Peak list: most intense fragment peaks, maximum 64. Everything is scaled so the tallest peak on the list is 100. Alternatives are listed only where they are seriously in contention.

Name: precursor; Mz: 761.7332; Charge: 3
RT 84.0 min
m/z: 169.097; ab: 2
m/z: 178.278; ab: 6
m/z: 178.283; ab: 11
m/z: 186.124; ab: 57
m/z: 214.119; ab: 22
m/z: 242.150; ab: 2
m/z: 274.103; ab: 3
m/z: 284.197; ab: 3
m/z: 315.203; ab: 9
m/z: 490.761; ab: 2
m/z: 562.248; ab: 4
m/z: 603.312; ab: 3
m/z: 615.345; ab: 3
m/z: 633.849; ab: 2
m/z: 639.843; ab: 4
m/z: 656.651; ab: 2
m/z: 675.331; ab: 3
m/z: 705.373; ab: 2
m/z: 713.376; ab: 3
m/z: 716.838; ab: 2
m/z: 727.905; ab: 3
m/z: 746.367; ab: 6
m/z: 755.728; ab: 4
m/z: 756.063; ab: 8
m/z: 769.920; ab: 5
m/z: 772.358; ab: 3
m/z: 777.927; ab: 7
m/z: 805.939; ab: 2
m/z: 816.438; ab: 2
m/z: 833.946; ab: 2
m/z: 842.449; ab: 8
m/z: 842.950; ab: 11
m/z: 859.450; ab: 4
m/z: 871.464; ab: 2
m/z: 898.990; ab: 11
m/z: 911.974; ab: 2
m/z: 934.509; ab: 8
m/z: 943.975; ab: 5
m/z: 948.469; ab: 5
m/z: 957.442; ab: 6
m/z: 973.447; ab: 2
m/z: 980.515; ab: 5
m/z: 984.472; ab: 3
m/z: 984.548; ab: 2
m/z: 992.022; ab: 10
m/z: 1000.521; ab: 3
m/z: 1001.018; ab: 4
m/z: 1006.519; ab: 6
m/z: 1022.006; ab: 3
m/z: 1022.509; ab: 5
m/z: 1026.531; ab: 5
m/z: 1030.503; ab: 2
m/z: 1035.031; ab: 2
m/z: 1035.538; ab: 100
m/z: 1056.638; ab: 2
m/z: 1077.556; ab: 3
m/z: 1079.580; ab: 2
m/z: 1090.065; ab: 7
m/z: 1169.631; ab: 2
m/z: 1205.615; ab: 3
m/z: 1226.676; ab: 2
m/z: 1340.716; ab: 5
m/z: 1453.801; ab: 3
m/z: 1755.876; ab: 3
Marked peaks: 315.203 (y(3) +PAK); 615.345 (y(6) +GKD); 871.464 (y(8) +QQ); 984.548 (y(9) +L); 1226.676 (y(11) +EL); 1340.716 (y(12) +N); 1453.801 (y(13) +L); 777.927 (y(14)++ +T); 842.449 (y(15)++ +E); 898.990 (y(16)++ +L); 934.509 (y(17)++ +A); 992.022 (y(18)++ +D); 1035.538 (y(19)++ +S); 214.119 (b(2) +NV); 1026.531 (y(19)-H2O++); 186.124 (a(2)); 755.728 (p-H2O+++); 756.063 (p-NH3+++); 169.097 (internal-PA); 242.150 (internal-LQ); 274.103 (internal-SDA); 842.950 (y(15)++ iso1)
Putative IDs:
* NVSDALETLNELLQQGKDPAK: high
Modified residues: none
Theoretical neutral mass: 2282.1754 Da
Error: +1.0 ppm
Matched intensity: 66%
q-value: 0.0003
Order not fixed by the main ion series: N1-V2, E11-L12, G16-D18, P19-K21

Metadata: Organism(s): Bacillus subtilis subsp. subtilis str. 168. Sample details: strain: 168; material: cells, soluble proteome; treatment: in-cell crosslinking with DSSO; extract: crosslinked peptides enriched by cation exchange and size exclusion chromatography. The digesting enzyme was trypsin. Measurements were performed with Orbitrap Fusion Lumos as the instrument.